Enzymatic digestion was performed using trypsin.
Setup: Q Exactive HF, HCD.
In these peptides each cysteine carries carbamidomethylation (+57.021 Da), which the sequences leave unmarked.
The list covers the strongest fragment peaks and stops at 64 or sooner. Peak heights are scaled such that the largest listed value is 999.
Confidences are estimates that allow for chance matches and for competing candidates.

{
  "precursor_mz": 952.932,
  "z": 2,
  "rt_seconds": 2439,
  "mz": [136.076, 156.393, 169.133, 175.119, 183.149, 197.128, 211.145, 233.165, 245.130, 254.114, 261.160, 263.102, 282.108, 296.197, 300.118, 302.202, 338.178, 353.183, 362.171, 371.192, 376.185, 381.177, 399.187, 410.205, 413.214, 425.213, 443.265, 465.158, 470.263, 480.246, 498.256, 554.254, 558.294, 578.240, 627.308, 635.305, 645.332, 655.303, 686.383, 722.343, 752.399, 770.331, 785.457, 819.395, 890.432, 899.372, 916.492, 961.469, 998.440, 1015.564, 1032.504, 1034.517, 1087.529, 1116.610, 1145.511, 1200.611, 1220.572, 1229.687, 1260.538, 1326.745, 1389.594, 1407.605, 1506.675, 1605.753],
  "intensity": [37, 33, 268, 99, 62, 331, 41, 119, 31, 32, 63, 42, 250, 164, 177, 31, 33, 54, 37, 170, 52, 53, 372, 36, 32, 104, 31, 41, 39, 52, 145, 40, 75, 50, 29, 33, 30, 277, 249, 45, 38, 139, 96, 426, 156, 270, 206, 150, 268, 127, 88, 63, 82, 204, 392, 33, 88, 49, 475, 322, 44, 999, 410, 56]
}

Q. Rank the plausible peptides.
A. DSPVVFDFVEDTESYR (0.99)

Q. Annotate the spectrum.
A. 136.076 = Imm-Y, 169.133 = int PV-CO, 175.119 = y1, 197.128 = int PV, 263.102 = int FD, 282.108 = b3-H2O, 296.197 = int PVV, 300.118 = b3, 362.171 = int VFD, 371.192 = a4, 381.177 = b4-H2O, 399.187 = b4, 425.213 = y3, 443.265 = int PVVF, 470.263 = a5, 480.246 = b5-H2O, 498.256 = b5, 554.254 = y4, 558.294 = int PVVFD, 627.308 = b6-H2O, 655.303 = y5, 770.331 = y6, 899.372 = y7, 998.440 = y8, 1145.511 = y9, 1260.538 = y10, 1389.594 = y11-H2O, 1407.605 = y11, 1506.675 = y12, 1605.753 = y13
Likely also present: LFDSDPITVMVPEVVSR [z=2] - 261.160 = b2, 376.185 = b3, 686.383 = y6, 916.492 = y8, 1015.564 = y9, 1116.610 = y10, 1229.687 = y11, 1326.745 = y12